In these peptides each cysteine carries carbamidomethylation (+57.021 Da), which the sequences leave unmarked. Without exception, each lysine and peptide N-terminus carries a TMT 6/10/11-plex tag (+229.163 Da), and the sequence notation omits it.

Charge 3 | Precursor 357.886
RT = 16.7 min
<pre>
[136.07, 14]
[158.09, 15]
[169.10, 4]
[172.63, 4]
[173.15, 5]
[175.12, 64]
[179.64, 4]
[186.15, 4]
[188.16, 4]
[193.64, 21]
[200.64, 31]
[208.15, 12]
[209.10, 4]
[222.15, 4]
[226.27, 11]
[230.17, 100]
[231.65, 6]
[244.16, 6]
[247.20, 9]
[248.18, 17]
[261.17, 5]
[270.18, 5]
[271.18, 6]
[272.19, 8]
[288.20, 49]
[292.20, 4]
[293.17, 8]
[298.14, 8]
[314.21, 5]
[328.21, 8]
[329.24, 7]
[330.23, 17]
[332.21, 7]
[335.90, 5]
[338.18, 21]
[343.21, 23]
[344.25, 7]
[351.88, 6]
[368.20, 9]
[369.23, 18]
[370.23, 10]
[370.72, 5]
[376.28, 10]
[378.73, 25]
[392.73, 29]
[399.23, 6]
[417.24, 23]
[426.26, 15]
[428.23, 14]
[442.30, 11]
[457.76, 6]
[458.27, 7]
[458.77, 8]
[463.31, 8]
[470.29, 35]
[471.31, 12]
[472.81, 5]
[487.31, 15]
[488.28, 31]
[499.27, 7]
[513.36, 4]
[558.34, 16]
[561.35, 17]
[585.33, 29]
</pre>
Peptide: RTPAEIR, probability 0.99
PTMs: only the fixed ones
Elemental formula: C43[13C]4H83N14[15N]O13
Cleavages seen: 6 of 6
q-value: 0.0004
Order not shown by the fragments: none
Peak labels: 175.12: y1, 288.20: y2, 417.24: y3, 488.28: y4, 585.33: y5, 293.17: y5++, 193.64: b1++, 244.16: b2++, 328.21: b4++, 392.73: b5++, 158.09: y1-NH3, 271.18: y2-NH3, 399.23: y3-H2O, 470.29: b2-NH3, 351.88: p-H2O+++, 298.14: int. PAE, 230.17: intact tag

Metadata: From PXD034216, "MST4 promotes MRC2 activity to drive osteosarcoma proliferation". The biological source of the sample is Homo sapiens. Sample details: strain: SaOS-2; material: osteosarcoma cells; tmt mix: MST4 overexpression and empty vector control, three replicates each. Enzyme: trypsin. Precursors were fragmented using HCD; instrument: Orbitrap Fusion.